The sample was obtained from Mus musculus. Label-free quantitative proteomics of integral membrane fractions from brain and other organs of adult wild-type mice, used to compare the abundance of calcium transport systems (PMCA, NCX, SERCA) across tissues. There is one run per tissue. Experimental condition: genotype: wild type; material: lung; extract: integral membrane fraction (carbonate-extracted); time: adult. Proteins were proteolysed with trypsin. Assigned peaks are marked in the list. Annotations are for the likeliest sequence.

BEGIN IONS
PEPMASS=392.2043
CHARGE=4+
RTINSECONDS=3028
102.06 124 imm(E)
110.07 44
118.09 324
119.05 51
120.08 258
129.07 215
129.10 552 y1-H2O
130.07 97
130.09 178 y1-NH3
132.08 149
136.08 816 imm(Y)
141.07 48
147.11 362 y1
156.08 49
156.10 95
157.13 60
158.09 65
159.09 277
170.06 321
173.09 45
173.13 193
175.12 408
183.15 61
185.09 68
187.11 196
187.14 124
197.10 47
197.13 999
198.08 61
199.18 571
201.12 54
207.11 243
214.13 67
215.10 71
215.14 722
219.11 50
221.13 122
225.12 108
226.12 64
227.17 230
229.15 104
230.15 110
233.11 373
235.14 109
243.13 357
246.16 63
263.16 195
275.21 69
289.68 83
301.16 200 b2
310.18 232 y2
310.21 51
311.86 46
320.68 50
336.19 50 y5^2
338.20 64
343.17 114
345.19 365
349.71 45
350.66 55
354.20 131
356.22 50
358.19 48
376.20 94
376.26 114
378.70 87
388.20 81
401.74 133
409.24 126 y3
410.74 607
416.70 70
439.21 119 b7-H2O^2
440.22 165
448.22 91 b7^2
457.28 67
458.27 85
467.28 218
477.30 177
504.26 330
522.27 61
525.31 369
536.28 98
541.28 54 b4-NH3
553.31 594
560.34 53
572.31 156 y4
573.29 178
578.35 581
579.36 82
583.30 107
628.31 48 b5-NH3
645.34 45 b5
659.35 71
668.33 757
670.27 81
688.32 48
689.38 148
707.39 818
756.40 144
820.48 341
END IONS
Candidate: [Carbamidomethyl]-SRKESYSVYVYK (30%); else SRK[Carbamidomethyl]ESYSVYVYK (5%)